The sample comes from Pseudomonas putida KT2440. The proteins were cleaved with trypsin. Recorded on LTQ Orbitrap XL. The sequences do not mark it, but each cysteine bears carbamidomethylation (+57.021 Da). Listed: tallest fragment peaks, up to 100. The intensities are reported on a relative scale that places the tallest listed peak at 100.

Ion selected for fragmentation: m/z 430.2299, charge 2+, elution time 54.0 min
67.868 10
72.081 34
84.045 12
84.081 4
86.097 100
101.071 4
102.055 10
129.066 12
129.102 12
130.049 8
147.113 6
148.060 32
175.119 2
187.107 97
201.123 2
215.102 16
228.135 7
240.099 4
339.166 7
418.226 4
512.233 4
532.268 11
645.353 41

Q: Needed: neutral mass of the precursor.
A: 858.445 Da, which is the difference m/z − 1.00728 multiplied by 2.

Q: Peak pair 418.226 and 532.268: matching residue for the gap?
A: That is a gap of 114.042, so it matches asparagine (N) (residue mass 114.043).

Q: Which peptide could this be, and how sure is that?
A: DVLNAAEK
Conf.: 0.98
Not ruled out: n/a

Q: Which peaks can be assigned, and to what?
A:
147.11  y1 +K
418.23  y4 +AAE
532.27  y5 +N
645.35  y6 +L
215.10  b2 +DV
129.10  y1-H2O
187.11  a2
228.14  internal LN
72.08  V immonium
84.05  E-H2O immonium
84.08  K-NH3 immonium
86.10  L/I immonium
102.06  E immonium